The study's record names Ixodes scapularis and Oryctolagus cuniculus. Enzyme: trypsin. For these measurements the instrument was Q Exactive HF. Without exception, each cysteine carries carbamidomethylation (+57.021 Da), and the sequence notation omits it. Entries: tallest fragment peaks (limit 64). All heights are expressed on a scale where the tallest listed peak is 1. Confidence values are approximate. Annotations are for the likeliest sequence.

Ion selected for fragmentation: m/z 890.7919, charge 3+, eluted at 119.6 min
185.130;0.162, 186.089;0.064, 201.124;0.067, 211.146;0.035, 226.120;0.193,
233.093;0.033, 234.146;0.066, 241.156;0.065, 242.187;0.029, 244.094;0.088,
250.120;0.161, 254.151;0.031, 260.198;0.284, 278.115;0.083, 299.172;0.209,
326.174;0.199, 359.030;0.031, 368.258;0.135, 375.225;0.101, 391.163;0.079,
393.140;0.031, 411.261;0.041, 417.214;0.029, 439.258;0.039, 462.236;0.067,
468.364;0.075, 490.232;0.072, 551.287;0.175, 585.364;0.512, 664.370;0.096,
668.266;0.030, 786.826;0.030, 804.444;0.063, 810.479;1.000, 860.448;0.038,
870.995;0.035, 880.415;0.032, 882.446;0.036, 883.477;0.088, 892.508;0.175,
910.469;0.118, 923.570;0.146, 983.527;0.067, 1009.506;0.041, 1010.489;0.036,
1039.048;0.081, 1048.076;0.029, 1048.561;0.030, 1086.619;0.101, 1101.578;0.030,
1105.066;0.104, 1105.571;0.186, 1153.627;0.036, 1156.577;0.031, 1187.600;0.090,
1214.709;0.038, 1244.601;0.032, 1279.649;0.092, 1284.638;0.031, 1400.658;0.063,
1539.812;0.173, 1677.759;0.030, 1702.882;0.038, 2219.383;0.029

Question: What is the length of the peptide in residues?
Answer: Length: 22 residues.

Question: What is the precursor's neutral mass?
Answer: 2669.354 Da, where the mass equals 3 times (m/z − 1.00728).

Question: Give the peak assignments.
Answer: 185.130 (b2), 186.089 (internal AN), 211.146 (internal IP), 226.120 (internal PQ), 242.187 (y2-18), 244.094 (internal DQ), 250.120 (internal NY-28), 260.198 (y2), 278.115 (internal NY), 299.172 (b3), 326.174 (internal PID), 375.225 (y3), 391.163 (internal DQF), 393.140 (internal NYD), 439.258 (internal PIDI), 462.236 (b4), 490.232 (internal DQFV), 551.287 (internal PQPID), 585.364 (y5), 664.370 (internal PQPIDI), 810.479 (y7), 860.448 (y14^2+), 923.570 (y8), 983.527 (y16^2+), 1039.048 (y17-17^2+), 1086.619 (y9), 1105.066 (y18^2+), 1105.571 (y18^2+ M+1), 1214.709 (y10), 1702.882 (y14-17)

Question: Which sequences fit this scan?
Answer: IANYDQFVQDFDKYIPQPIDIK (confident)

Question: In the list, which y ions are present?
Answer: y2, y3, y5, y7, y8, y9, y10, y14, y16 and y18.

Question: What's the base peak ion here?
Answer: m/z 810.479: y7, the last 7 residues (PQPIDIK), charge 1+.